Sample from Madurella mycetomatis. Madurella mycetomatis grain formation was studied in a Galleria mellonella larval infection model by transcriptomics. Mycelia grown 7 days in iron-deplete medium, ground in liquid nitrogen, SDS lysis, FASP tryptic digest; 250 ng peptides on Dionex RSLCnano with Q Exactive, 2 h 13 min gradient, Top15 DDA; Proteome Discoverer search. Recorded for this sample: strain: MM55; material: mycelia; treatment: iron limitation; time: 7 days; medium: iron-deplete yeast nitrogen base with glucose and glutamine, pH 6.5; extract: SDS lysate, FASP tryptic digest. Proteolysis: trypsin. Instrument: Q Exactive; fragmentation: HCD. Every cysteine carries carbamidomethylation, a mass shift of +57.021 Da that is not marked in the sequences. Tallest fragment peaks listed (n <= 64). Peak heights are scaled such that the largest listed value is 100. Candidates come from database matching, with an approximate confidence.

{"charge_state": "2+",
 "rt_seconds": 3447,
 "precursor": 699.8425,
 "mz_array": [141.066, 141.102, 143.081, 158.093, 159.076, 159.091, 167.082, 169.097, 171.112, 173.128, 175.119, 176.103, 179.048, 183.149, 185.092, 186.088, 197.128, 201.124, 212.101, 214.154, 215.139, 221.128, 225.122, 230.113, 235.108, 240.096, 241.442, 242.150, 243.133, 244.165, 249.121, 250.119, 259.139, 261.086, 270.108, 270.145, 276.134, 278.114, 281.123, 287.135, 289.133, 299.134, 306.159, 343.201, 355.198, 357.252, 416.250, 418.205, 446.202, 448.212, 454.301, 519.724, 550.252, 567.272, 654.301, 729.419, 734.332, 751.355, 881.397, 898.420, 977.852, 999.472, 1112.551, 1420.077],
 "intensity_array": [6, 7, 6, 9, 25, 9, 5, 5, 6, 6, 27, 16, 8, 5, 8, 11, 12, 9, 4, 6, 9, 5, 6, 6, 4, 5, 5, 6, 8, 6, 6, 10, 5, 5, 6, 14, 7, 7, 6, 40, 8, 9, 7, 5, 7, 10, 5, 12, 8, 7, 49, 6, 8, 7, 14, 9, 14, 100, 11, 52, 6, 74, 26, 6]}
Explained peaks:
  751.355 y(6)+
  999.472 y(8)+
  898.420 y(7)+
  287.135 b(3)+
  175.119 y(1)+
  1112.551 y(9)+
  159.076 b(2)+
  734.332 y(6)-NH3+
  654.301 y(5)+
  197.128 int(LT-H2O)
  881.397 y(7)-NH3+
  186.088 int(GQ)
  299.134 int(PSN)
  158.093 y(1)-NH3+
  215.139 int(LT)
  185.092 int(PS)
  289.133 y(2)-NH3+
  446.202 int(FPSN)
  567.272 y(4)+
  306.159 y(2)+
  214.154 int(QL-CO)
  249.121 int(TF)
  281.123 int(PSN-H2O)
  270.108 b(3)-NH3+
  242.150 int(QL)
  141.066 b(2)-H2O+
  221.128 int(TF-CO)
  259.139 a(3)+
  167.082 int(PS-H2O)
Putative IDs:
#1 TGQLTFPSNFMR, probability 99%
Modified residues: none; Formula: C62H95N17O18S; Calculated monoisotopic mass: 1397.6762 Da; Mass error: -4.1 ppm; Protein: Fatty acid synthase subunit alpha (MMYC01_208575, A0A175W1B6); Neutral mass: 1397.670 Da; Order not fixed by the main ion series: T1-G2, N9-F10